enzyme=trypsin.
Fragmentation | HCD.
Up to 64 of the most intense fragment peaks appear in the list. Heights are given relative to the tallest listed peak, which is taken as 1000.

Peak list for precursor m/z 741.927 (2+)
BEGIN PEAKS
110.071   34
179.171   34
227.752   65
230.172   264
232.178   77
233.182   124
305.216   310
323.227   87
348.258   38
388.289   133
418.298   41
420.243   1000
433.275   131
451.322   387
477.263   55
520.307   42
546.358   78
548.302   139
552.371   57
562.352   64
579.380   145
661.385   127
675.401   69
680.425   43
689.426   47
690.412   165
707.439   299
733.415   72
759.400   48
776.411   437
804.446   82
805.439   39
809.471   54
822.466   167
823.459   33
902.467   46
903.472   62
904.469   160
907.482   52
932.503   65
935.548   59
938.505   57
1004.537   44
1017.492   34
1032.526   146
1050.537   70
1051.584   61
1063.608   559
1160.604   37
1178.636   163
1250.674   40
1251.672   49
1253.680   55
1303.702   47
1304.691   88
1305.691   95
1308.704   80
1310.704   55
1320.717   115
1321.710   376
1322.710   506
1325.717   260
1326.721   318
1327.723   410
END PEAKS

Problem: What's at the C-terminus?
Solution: Lysine (K).

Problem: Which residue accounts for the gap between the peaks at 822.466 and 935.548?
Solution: Taking the difference yields 113.082, in agreement with leucine or isoleucine (L/I), residue mass 113.084.

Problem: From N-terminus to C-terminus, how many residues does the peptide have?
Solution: 8 residues in total.

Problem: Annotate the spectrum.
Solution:
305.22 intact tag
420.24 b1
451.32 y1
477.26 b2
520.31 a3
548.30 b3
562.35 y2-NH3
579.38 y2
661.39 b4
689.43 y3-H2O
690.41 y3-NH3
707.44 y3
733.42 prec-NH3++
776.41 b5
805.44 y4-NH3
822.47 y4
904.47 b6
935.55 y5
1004.54 a7
1032.53 b7
1063.61 y7

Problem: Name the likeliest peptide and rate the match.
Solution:
* [TMTpro]-N[Deamidated]GALDQQK[TMTpro] - 0.99

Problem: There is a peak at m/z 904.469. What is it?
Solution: It is b6 at m/z 904.469: the first 6 residues (NGALDQ), charge 1+.

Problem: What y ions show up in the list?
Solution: y1, y2, y3, y4, y5 and y7.

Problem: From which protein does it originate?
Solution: Nucleoprotein TPR (TPR, P12270), residues 1585 to 1592.

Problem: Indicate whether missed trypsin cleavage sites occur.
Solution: Count: 0.